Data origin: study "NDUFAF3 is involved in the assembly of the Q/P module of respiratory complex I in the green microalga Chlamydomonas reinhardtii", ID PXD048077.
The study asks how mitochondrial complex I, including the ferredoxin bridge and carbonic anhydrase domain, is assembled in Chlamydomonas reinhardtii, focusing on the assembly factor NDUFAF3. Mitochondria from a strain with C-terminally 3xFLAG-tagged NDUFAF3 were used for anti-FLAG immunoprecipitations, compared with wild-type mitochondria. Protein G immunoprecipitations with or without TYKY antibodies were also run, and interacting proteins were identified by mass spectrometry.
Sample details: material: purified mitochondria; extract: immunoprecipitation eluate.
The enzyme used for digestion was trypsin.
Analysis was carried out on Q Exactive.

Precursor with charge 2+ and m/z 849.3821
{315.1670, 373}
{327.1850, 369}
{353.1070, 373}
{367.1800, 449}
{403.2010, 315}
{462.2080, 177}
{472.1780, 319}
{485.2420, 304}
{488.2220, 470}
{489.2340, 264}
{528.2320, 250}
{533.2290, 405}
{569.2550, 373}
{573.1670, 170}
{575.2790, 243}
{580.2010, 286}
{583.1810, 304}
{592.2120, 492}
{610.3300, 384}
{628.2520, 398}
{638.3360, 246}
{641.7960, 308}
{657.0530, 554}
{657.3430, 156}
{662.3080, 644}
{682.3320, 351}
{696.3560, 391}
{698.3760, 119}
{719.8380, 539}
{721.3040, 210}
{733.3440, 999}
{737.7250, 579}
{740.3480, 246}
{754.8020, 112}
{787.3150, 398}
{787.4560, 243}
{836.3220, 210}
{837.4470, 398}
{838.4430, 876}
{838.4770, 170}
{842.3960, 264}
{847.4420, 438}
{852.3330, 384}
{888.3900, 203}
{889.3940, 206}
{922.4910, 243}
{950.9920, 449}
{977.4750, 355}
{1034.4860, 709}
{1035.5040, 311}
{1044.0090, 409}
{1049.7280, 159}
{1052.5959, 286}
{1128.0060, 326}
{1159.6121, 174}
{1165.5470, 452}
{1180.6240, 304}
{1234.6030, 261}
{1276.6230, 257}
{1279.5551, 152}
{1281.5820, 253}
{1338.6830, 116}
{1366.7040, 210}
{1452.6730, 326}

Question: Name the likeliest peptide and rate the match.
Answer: AM(+15.99)SLNMGMLASNDQAK, probability 98%

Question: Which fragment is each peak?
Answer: 315.17 -> internal SLN | 403.20 -> internal MLAS | 489.23 -> y9²⁺ | 533.23 -> b5 | 575.28 -> y5 | 662.31 -> y6 | 721.30 -> b7 | 733.34 -> y7 | 740.35 -> y14²⁺ | 852.33 -> b8 | 977.48 -> y9 | 1034.49 -> y10 | 1165.55 -> y11 | 1279.56 -> y12

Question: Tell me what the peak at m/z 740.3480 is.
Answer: Peak at m/z 740.3480, assigned y14²⁺: the last 14 residues (SLNMGMLASNDQAK), charge 2+.

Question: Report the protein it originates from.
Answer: Mitochondrial substrate carrier protein (CHLRE_16g672650v5, A0A2K3CVN0), residues 153 to 168.

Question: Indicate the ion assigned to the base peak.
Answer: The ion y7 accounts for m/z 733.3440: the last 7 residues (ASNDQAK), charge 1+.